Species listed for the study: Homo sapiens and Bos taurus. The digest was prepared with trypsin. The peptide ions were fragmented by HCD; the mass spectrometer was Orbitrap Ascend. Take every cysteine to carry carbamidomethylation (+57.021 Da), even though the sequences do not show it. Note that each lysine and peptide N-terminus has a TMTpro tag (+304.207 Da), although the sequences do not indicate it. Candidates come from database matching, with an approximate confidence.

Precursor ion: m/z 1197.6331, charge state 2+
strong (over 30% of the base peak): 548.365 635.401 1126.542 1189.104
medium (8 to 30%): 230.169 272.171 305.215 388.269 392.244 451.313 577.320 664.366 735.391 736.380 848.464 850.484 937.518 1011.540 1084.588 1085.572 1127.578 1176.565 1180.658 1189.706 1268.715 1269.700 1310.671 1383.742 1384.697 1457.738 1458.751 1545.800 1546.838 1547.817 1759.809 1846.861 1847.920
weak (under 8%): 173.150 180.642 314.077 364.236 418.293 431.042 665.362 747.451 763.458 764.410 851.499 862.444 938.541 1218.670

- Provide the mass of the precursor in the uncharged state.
  2393.252 Da; that is (m/z − 1.00728) times 2.

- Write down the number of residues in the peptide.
  The peptide has 17 residues.

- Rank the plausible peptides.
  {"SGQSALYDALFSSQSPK": "99%"}

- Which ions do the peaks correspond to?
  intact tag (305.215); b1 (392.244); y1 (451.313); y2 (548.365); b3 (577.320); y3 (635.401); b4 (664.366); b5 (735.391); y4 (763.458); b6 (848.464); y5 (850.484); y6 (937.518); b7 (1011.540); y7 (1084.588); b8 (1126.542); y8-17 (1180.658); prec-17(2+) (1189.104); y9 (1268.715); b10 (1310.671); y10 (1383.742); b11 (1457.738); b11 isotope (1458.751); y11 (1546.838)

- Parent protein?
  RanBP2-like and GRIP domain-containing protein 3 (RGPD3, A6NKT7, Homo sapiens), residues 381 to 397; the same sequence is also encoded elsewhere (other genes: 2).